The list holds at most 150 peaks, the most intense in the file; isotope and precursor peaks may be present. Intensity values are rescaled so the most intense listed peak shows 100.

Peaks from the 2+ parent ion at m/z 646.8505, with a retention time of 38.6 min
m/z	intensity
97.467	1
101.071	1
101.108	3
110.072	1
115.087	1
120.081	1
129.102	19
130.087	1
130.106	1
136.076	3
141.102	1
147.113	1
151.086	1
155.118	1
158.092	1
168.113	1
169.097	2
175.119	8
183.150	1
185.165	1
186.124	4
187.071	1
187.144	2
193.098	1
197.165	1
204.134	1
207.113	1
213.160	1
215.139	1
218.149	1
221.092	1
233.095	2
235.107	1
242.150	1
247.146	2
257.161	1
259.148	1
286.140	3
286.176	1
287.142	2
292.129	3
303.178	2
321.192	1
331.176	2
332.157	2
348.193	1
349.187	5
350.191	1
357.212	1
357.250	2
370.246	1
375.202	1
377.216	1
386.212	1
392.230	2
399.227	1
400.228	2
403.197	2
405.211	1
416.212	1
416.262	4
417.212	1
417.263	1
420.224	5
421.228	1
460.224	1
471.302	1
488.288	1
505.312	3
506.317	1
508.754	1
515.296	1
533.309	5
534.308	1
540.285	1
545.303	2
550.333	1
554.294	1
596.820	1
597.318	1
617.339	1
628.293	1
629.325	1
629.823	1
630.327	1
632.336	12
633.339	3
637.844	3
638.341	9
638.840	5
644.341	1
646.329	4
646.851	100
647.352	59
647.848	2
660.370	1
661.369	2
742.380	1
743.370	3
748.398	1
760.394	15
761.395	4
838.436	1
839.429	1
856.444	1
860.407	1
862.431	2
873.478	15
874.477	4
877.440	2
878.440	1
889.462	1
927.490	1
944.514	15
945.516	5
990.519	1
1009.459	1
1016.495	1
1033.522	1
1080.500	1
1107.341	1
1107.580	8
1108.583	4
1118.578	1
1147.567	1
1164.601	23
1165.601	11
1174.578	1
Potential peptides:
1. KGYALQSELQR [near certain, 99%]
Chemical formula: C56H93N17O18 | Calculated mass: 1291.6884 Da | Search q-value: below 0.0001 | Order not fixed by the main ion series: none
Fragment annotation: [(101.071, "immonium Q"), (101.108, "a1"), (136.076, "immonium Y"), (158.092, "y1-NH3"), (168.113, "b2-H2O"), (169.097, "b2-NH3"), (175.119, "y1"), (186.124, "b2"), (193.098, "int. GY-CO"), (207.113, "int. YA-CO"), (221.092, "int. GY"), (235.107, "int. YA"), (242.150, "int. LQ"), (292.129, "int. GYA"), (303.178, "y2"), (321.192, "a3"), (331.176, "b3-H2O"), (332.157, "b3-NH3"), (348.193, "int. YAL"), (349.187, "b3"), (350.191, "b3 M+1"), (392.230, "a4"), (403.197, "b4-NH3"), (405.211, "int. GYAL"), (416.262, "y3"), (417.263, "y3 M+1"), (420.224, "b4"), (421.228, "b4 M+1"), (505.312, "a5"), (506.317, "a5 M+1"), (515.296, "b5-H2O"), (533.309, "b5"), (534.308, "b5 M+1"), (545.303, "y4"), (554.294, "y9^2"), (632.336, "y5"), (633.339, "y5 M+1"), (637.844, "precursor-H2O^2"), (638.341, "precursor-NH3^2"), (638.840, "precursor-NH3^2 M+1"), (644.341, "b6-NH3"), (646.851, "precursor^2"), (647.352, "precursor^2 M+1"), (647.848, "precursor^2 M+2"), (661.369, "b6"), (742.380, "y6-H2O"), (743.370, "y6-NH3"), (748.398, "b7"), (760.394, "y6"), (761.395, "y6 M+1"), (856.444, "y7-NH3"), (860.407, "b8-NH3"), (873.478, "y7"), (874.477, "y7 M+1"), (877.440, "b8"), (878.440, "b8 M+1"), (927.490, "y8-NH3"), (944.514, "y8"), (945.516, "y8 M+1"), (990.519, "b9"), (1107.580, "y9"), (1108.583, "y9 M+1"), (1118.578, "b10"), (1147.567, "y10-NH3"), (1164.601, "y10"), (1165.601, "y10 M+1")]
Probable co-eluting peptide: TIAM(ox)DSSEGLVR/2 at m/z 647.82, with b2 215.139, b3 286.176, y6 660.370, y8 862.431, y9 1009.459, y10 1080.500

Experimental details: Derived from Methylocystis hydrogenophila. The study tests whether the type IIa methanotroph Methylocystis sp. strain SC2 can use hydrogen together with methane to raise biomass and protein yield. Cultures were grown at different CH4/O2 ratios with or without added H2, and their proteomes were compared by label-free proteomics. Recorded for this sample: strain: SC2; material: cells. The digestion used trypsin. Mass spectrometer: Q Exactive.